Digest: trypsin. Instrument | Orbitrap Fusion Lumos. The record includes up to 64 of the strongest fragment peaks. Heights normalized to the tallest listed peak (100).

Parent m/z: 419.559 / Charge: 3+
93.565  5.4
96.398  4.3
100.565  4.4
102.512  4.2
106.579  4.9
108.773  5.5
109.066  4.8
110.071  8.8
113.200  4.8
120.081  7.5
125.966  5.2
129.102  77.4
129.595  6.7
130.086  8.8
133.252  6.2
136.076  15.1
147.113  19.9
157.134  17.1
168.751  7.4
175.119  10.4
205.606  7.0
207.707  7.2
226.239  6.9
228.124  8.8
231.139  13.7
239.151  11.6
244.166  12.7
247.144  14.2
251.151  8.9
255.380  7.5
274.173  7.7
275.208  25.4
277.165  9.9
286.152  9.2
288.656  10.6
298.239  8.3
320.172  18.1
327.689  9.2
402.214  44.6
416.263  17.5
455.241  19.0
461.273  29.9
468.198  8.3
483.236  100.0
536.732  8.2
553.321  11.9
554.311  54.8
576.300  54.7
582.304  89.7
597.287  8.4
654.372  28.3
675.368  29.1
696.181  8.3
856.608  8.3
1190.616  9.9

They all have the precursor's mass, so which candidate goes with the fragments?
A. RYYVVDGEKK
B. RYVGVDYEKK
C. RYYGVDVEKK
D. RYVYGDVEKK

A

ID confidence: secure, 99%
Matched peaks: y1-H2O 129.10; y2-NH3(2+) 129.60; y1-NH3 130.09; imm(Y) 136.08; y1 147.11; y4(2+) 231.14; y2 275.21; y5(2+) 288.66; b2 320.17; a3 455.24; y4 461.27; b3 483.24; a4 554.31; y5 576.30; b4 582.30; y6 675.37